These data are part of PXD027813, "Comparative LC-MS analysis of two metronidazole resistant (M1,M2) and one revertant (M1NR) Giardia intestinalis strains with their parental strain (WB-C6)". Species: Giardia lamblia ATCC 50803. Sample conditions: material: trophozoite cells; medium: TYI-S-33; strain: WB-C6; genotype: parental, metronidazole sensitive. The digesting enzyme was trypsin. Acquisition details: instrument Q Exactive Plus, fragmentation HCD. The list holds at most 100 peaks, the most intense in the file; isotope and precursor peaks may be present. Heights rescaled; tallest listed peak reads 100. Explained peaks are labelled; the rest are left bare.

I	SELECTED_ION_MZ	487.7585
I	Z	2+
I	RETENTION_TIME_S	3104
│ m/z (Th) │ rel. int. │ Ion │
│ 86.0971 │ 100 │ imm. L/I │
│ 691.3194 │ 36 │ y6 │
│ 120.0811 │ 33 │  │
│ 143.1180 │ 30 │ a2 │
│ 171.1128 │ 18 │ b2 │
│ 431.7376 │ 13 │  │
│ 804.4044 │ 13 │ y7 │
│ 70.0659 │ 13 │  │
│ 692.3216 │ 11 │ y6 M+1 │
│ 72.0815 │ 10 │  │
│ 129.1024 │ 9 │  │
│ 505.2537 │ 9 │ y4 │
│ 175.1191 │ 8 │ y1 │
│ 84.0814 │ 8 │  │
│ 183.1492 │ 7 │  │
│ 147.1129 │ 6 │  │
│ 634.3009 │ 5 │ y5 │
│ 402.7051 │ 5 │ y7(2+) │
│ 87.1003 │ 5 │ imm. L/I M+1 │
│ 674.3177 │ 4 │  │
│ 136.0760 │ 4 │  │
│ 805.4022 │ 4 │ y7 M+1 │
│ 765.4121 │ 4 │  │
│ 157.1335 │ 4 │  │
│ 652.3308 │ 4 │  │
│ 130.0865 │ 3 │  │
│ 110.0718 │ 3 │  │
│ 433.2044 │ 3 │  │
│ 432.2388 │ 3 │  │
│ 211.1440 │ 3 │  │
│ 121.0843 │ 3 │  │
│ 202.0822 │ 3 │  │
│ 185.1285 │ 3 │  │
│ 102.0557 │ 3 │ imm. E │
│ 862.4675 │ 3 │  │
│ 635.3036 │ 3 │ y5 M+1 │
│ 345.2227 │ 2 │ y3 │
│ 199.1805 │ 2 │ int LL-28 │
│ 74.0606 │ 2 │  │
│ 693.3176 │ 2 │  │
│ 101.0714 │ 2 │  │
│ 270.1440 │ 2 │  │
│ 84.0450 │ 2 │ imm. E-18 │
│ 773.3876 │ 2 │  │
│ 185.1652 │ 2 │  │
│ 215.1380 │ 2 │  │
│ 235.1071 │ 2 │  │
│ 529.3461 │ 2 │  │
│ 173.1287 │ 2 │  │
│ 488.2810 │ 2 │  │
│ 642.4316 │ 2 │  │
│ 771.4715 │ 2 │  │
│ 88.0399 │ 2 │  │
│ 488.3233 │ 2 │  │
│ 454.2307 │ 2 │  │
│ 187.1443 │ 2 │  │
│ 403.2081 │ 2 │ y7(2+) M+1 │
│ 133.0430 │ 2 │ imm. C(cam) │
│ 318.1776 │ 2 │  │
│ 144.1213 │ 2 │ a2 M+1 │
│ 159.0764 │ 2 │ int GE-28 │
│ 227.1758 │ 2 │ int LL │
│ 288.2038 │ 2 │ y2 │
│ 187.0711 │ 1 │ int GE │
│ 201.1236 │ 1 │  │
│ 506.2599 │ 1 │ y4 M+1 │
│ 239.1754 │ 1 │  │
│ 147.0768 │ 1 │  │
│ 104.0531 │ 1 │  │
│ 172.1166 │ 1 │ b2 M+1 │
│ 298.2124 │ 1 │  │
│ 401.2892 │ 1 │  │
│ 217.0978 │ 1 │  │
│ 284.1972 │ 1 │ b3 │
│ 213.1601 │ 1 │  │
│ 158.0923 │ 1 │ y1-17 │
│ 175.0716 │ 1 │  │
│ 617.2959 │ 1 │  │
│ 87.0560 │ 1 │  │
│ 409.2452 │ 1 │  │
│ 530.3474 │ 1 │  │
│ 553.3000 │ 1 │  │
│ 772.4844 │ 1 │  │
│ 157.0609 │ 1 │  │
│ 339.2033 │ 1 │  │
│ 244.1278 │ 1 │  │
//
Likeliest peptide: GLLGEC(+57.02)GLR - 0.99
Calculated mass: 973.5015 Da; Error: +1.0 ppm; Matched intensity: 57%; Bonds covered: 7 of 8; Organism: Giardia intestinalis; Observed mass: 973.502 Da; Residues the ladder does not order: G1-L2